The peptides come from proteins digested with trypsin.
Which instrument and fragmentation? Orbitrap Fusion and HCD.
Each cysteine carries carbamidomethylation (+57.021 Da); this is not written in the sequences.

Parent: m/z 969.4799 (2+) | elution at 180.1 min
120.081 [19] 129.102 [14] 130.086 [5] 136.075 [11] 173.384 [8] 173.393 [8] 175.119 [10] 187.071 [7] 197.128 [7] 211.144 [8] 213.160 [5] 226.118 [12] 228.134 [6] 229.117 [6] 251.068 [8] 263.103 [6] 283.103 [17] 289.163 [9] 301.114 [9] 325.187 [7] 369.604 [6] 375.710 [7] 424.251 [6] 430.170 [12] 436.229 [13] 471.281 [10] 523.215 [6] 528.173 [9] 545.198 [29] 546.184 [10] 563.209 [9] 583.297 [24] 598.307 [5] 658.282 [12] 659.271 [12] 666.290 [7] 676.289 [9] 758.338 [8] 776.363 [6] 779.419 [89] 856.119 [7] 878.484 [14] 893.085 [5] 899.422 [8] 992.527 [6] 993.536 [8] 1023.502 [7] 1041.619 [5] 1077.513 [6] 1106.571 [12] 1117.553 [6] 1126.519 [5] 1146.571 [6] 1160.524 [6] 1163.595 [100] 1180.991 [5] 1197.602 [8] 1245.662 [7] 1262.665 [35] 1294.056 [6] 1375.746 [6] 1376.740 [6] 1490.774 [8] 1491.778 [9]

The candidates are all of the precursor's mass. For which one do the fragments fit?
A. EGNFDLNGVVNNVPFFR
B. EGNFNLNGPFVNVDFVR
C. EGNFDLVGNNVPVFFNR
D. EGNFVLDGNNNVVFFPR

Option: C; peptide: EGNFDLVGNNVPVFFNR. How many b and y ions match? 10 for A, 5 for B, 16 for C and 8 for D.

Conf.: 0.99
Fragment matches: 120.08 (F immonium), 175.12 (y1+), 187.07 (b2+), 197.13 (int. VP), 213.16 (int. LV), 229.12 (int. DL), 263.10 (int. FD), 283.10 (b3-H2O+), 289.16 (y2+), 301.11 (b3+), 430.17 (b4-H2O+), 436.23 (y3+), 545.20 (b5-H2O+), 546.18 (b5-NH3+), 563.21 (b5+), 583.30 (y4+), 658.28 (b6-H2O+), 659.27 (b6-NH3+), 676.29 (b6+), 758.34 (b7-NH3+), 779.42 (y6+), 878.48 (y7+), 992.53 (y8+), 993.54 (y8+ M+1), 1106.57 (y9+), 1146.57 (y10-NH3+), 1163.60 (y10+), 1262.67 (y11+), 1375.75 (y12+), 1376.74 (y12+ M+1), 1490.77 (y13+), 1491.78 (y13+ M+1)